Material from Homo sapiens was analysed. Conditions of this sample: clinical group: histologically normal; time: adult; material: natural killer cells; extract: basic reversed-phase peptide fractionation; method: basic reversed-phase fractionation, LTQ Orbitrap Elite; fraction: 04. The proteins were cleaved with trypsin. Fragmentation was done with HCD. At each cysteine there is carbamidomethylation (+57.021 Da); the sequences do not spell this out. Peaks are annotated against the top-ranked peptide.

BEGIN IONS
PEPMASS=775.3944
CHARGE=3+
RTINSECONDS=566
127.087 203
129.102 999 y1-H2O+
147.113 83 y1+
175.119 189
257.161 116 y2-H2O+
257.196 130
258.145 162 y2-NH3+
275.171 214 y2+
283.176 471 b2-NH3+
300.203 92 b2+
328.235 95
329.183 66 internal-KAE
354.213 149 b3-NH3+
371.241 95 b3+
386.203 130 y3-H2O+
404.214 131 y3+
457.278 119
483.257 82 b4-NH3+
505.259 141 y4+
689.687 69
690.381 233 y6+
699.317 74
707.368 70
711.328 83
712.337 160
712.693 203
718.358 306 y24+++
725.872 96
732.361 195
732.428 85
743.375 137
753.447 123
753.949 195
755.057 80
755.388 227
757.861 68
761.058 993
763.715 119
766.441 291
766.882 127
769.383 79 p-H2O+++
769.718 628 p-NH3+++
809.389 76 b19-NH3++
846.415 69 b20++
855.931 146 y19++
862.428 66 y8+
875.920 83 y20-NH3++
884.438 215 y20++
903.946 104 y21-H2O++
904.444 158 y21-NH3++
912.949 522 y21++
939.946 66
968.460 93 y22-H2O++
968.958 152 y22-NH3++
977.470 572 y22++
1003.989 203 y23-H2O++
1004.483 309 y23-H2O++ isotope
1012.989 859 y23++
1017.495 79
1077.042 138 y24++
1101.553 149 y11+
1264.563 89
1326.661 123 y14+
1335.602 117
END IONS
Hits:
1) [Carbamyl]-KKAEGGGGGGRPGAPAAGDGKTEQK - very high, 98%
Modified residues: carbamylation on the N-terminus
Molecular formula: C94H158N34O35
Monoisotopic mass: 2323.1629 Da
Explained intensity: 65%
Cleavages seen: 15 of 24
Taxon: Homo sapiens
Measured neutral mass: 2323.161 Da
Stretches of unproven order: G7-R11, P12-A14, P15-A17, G18-D19